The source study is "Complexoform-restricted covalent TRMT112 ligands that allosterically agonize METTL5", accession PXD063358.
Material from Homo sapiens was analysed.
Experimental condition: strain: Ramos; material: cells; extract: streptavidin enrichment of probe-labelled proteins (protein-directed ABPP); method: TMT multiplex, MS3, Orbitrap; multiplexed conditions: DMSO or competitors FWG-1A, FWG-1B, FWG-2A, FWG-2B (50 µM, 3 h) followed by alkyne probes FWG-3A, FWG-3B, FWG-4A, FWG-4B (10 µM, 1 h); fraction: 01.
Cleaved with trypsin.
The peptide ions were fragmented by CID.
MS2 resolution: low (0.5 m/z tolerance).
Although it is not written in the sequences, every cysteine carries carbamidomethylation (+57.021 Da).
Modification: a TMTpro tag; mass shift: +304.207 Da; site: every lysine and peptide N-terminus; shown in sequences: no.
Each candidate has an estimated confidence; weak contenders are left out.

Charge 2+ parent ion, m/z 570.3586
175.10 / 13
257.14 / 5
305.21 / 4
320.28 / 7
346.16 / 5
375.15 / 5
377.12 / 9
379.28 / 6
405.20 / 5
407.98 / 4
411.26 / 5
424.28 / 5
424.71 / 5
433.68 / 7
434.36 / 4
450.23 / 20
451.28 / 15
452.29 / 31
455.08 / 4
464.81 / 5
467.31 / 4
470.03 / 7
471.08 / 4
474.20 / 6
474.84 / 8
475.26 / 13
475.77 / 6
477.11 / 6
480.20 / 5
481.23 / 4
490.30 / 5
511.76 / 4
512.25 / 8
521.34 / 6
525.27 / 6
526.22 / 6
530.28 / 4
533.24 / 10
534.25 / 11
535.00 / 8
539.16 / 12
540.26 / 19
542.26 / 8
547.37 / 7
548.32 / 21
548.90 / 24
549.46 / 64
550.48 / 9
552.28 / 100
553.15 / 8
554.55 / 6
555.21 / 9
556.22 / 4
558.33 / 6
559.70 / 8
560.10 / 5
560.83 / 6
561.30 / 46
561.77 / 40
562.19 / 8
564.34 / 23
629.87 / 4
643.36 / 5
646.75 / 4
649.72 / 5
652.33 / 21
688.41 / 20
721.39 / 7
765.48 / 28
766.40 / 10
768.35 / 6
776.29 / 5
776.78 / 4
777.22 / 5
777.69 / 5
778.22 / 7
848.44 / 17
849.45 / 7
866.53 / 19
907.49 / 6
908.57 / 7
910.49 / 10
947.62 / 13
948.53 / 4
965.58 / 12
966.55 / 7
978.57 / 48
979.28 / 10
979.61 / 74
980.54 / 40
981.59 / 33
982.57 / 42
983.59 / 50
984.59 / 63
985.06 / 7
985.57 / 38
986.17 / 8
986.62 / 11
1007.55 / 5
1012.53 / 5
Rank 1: FSILTVR (confidence 50%); FSLLTVR (confidence 50%)
The I/L forms fit the peaks equally well.
Measured neutral mass: 1138.703 Da
Marked peaks for the first candidate: y1 (175.10) | y3 (375.15) | y6 (688.41) | b1 (452.29) | b2 (539.16) | b3 (652.33) | b4 (765.48) | b5 (866.53) | b6 (965.58) | y2-NH3 (257.14) | b2-H2O (521.34) | b5-H2O (848.44) | b6-H2O (947.62) | a1 (424.28) | parent-H2O^2 (561.30) | b4 M+1 (766.40) | b5-H2O M+1 (849.45) | b6-H2O M+1 (948.53) | b6 M+1 (966.55)